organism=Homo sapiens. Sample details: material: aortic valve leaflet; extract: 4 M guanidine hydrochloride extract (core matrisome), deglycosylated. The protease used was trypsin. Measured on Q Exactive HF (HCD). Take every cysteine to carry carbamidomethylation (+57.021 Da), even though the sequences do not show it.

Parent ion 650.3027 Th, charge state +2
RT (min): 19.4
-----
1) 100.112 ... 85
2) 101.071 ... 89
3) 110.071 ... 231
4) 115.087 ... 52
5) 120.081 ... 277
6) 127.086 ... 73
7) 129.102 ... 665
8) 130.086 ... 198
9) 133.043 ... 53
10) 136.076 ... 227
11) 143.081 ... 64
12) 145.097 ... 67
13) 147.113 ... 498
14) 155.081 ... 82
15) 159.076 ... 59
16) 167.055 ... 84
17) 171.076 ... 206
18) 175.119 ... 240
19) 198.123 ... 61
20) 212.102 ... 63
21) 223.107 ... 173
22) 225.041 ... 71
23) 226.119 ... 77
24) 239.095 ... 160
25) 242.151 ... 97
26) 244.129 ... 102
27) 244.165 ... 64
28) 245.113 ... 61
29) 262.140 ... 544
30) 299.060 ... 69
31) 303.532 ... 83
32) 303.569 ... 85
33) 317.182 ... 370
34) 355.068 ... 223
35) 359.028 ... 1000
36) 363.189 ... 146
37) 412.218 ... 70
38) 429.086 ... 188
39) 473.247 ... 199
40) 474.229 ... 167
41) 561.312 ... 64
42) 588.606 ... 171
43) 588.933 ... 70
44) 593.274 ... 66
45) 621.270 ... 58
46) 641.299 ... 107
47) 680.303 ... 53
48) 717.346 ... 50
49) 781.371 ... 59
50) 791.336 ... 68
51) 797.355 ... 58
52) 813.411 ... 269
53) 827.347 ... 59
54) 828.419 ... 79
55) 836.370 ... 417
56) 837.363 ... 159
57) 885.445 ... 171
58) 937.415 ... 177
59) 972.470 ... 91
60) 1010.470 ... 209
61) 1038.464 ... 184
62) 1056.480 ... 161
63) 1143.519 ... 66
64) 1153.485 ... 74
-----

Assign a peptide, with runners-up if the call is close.
RSLGFCDTTN[+0.9840]K (0.99)

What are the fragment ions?
y1-H2O = 129.102 | y2 = 262.140 | y1 = 147.113 | b7 = 836.370 | immonium F = 120.081 | a9 = 1010.470 | y1-NH3 = 130.086 | b9 = 1038.464 | b8 = 937.415 | y9 = 1056.480 | y3 = 363.189 | precursor-H2O^2 = 641.299 | y2-H2O = 244.129 | b10 = 1153.485 | y10 = 1143.519 | b5 = 561.312 | y2-NH3 = 245.113 | immonium C(cam) = 133.043

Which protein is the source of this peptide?
Complement C1q subcomponent subunit A (C1QA, P02745), residues 185 to 195.

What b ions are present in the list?
b5, b7, b8, b9 and b10.